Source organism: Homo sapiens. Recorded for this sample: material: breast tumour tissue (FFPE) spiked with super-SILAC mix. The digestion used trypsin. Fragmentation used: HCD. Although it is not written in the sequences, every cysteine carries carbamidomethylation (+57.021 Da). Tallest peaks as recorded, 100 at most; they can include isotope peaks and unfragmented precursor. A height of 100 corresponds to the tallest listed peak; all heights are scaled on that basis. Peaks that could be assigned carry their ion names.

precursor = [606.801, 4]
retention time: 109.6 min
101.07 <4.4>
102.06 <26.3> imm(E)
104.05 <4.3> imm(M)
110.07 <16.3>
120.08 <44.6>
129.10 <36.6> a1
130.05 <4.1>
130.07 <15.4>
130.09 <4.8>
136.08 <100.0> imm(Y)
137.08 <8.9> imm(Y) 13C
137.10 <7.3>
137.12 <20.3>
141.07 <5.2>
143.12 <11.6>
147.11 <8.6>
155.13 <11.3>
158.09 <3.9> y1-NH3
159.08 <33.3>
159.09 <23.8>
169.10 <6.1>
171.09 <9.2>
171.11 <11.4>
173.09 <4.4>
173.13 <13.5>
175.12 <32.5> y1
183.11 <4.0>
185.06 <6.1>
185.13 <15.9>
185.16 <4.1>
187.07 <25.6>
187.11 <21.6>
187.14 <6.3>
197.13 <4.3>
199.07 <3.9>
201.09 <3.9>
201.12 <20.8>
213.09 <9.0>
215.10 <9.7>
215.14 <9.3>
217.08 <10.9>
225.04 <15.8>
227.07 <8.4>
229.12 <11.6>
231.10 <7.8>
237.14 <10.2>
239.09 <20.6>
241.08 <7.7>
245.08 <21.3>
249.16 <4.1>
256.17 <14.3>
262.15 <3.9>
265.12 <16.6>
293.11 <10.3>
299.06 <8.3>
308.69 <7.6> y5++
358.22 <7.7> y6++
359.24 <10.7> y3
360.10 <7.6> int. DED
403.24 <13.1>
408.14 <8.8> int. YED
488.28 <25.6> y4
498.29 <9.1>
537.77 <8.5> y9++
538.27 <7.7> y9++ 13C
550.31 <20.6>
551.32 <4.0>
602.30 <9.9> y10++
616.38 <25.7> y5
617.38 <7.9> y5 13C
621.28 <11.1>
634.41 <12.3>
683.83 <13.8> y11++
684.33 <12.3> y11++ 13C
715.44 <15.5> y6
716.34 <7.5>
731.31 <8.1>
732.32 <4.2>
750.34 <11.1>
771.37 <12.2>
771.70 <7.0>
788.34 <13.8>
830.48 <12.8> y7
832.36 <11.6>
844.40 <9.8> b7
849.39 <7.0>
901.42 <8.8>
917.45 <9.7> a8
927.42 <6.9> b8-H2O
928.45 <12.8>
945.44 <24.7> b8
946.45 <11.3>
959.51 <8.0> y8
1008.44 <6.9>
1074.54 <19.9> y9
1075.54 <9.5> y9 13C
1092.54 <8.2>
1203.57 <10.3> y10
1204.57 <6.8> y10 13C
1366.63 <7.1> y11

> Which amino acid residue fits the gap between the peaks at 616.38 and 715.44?
Gap of 99.06 observed, consistent with residue mass 99.07 for valine (V).

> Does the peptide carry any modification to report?
Yes: carbamylation on the N-terminus.

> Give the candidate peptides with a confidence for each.
(carb)-LGLMRDDTIYEDEDVKEAIR [very high]

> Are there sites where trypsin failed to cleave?
2 (after R5 and K16).

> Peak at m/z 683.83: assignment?
m/z 683.83 is identified as y11++, representing the last 11 residues (YEDEDVKEAIR), charge 2+.